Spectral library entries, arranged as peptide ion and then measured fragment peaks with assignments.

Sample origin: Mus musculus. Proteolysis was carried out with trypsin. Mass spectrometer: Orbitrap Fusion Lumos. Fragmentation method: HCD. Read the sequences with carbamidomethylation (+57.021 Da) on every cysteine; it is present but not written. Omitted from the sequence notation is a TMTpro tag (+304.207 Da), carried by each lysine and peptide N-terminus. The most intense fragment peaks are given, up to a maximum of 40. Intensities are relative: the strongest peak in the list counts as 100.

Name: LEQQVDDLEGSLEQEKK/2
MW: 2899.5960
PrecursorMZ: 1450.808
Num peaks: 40
103.212 15
144.948 17
157.598 15
178.256 96
178.266 56
180.058 15
181.036 15
190.781 18
190.939 15
201.981 17
230.170 60
232.177 32
236.471 17
244.861 16
253.823 15
254.030 17
286.436 17
305.215 76 whole tag
316.705 20
390.303 43 a1
418.299 99 b1
451.321 63 y1
547.341 100 b2
600.500 19
647.408 21 a3
675.400 68 b3
692.429 28
775.470 21
803.461 82 b4
836.011 17
883.623 62 y2
902.520 39 b5
1012.657 25 y3
1017.552 57 b6
1065.848 19
1096.296 21
1132.583 74 b7
1269.767 33 y5
1290.050 19
1526.910 26 y8
How sure: almost certain

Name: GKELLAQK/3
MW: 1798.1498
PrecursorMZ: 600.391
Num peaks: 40
110.071 9
120.081 13
136.076 10
178.053 17
178.263 28
210.026 19
230.170 36
301.183 14
305.215 24 whole tag
313.183 8
323.225 10
388.289 8
418.298 7
451.320 45 y1
462.294 16 b3^2
504.839 8
508.343 7
511.334 19
518.837 21 b4^2
538.353 14
575.378 28 b5^2
579.378 15 y2
610.898 23 b6^2
650.415 27 y3
674.926 9 b7^2
675.424 9 b7^2+i
747.979 8
763.505 12 y4
785.503 14
814.008 8
820.016 38
820.517 45
821.521 83
822.023 100
1414.881 9
1478.893 14
1484.907 23
1486.918 24
1488.926 23
1490.924 21
How sure: almost certain

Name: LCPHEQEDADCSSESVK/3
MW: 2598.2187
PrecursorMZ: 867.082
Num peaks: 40
110.071 12 immonium H
178.053 12
178.261 100
207.124 27 int. PH-CO
210.025 19
230.170 38
235.119 20 int. PH
248.195 13
305.215 20 whole tag
348.257 42
392.727 71
406.726 20 b4^2
418.299 36 b1
451.321 100 y1
457.248 18
471.246 29 b5^2
479.758 19
535.276 29 b6^2
535.777 34 b6^2+i
550.333 14 a2
550.390 22 y2
578.330 87 b2
599.797 17 b7^2
600.298 20 b7^2+i
633.938 13
637.420 50 y3
657.312 32 b8^2
657.810 44 b8^2+i
692.830 15 b9^2
750.337 12 b10^2
750.843 17 b10^2+i
766.457 16 y4
812.440 37 b4
813.281 12
853.497 17 y5
890.850 13
940.528 14 y6
941.487 12 b5
1100.558 15 y7
1222.554 13
How sure: almost certain

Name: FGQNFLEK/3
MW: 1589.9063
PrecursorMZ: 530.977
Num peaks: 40
120.081 82 immonium F
186.087 4 int. GQ
215.139 3
217.097 3
226.082 4
230.170 8
233.165 5
234.124 6
263.669 2
281.680 4 y2-H2O^2
283.104 11
305.215 12 whole tag
319.185 5
328.130 3
367.202 3
376.207 5
385.151 9
388.288 3
418.225 3
424.288 6 a1
449.741 9
451.320 51 y1
452.284 46 b1
509.305 26 b2
526.332 16
562.353 17 y2-H2O
579.361 4
580.363 82 y2
609.369 8 a3
636.364 2
637.364 53 b3
693.448 34 y3
723.412 10 a4
734.381 4 b4-NH3
750.405 4
751.407 100 b4
840.516 3 y4
870.480 11 a5
881.451 3 b5-NH3
898.475 19 b5
How sure: almost certain